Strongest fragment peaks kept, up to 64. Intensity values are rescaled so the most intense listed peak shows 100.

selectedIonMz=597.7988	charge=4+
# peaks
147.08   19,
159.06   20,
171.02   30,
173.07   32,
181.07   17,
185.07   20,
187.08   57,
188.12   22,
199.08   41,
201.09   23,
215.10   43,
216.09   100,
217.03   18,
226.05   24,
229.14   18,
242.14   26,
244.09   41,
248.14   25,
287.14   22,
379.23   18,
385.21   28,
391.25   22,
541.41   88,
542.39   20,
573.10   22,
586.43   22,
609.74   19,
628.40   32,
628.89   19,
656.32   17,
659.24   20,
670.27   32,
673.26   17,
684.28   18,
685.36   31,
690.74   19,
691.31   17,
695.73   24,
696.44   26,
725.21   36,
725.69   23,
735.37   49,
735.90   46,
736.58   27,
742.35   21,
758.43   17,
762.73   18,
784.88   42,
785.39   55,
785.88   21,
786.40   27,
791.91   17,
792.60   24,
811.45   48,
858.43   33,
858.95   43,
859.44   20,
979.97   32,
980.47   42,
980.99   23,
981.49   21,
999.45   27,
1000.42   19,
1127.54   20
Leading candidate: TNAE(+14.02)NEFVTIKKDVDGAYMTK
Probability: 60%
Other contenders: TNAENE(+14.02)FVTIKKDVDGAYMTK 30%
These differ only in where the modification sits.
Species: Homo sapiens
Annotation under the best match:
y1	147.08
b2-NH3	199.08
b2	216.09
y2	248.14
b3	287.14
y3	379.23
y11++	628.40
y6	670.27
b6	673.26
y12++	685.36
y19+++	725.21
y13++	735.37
y14++	784.88
y7	785.39
y15++	858.95
y17++	980.47
y9	999.45
y9 13C	1000.42
y10	1127.54

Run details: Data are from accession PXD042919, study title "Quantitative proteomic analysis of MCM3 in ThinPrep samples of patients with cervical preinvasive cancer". The sample derives from Homo sapiens. Sample conditions: material: cervical cytology cells (ThinPrep liquid-based sample); method: Orbitrap Fusion, DDA. The digesting enzyme was trypsin. Fragment m/z values are accurate only to about 0.5.